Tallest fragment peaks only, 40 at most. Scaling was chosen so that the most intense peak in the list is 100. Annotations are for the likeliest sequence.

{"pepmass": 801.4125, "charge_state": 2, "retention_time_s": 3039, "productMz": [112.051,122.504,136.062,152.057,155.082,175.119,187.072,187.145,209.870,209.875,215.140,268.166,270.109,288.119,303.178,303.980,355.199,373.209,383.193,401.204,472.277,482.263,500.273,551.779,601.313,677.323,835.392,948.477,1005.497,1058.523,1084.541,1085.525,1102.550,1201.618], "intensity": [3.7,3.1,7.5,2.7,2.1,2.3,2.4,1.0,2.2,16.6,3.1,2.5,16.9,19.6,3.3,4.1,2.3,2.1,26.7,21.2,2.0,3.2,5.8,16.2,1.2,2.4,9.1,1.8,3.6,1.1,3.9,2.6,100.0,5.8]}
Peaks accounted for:
- 155.082: internal PG
- 175.119: y1
- 187.072: b2
- 187.145: internal TL-CO
- 215.140: internal TL
- 268.166: internal PGL
- 270.109: b3-H2O
- 288.119: b3
- 303.178: y2
- 373.209: a4
- 383.193: b4-H2O
- 401.204: b4
- 472.277: a5
- 482.263: b5-H2O
- 500.273: b5
- 551.779: y11++
- 601.313: y12++
- 677.323: y6
- 835.392: y8
- 948.477: y9
- 1005.497: y10
- 1084.541: y11-H2O
- 1085.525: y11-NH3
- 1102.550: y11
- 1201.618: y12
Sequence: DATLVPGLGTTSGEQR 99%
Explained intensity: 86%; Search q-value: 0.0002; Source protein: non-specific serine/threonine protein kinase (Lmtk3, A0A3B2WCD2); Protein positions: 1122-1137; Protein's organism: Mus musculus; Observed mass: 1600.810 Da

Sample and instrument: Biological source: Mus musculus. The sample: material: brain hemisphere dissociated cells; genotype: wild type (R6/2 littermate); treatment: UV cross-linked (254 nm); extract: oligo(dT) pull-down of RNA-bound peptides; method: Q Exactive HF, C18 nanoLC, DDA. Enzymatic digestion was performed using trypsin. Ions fragmented via HCD.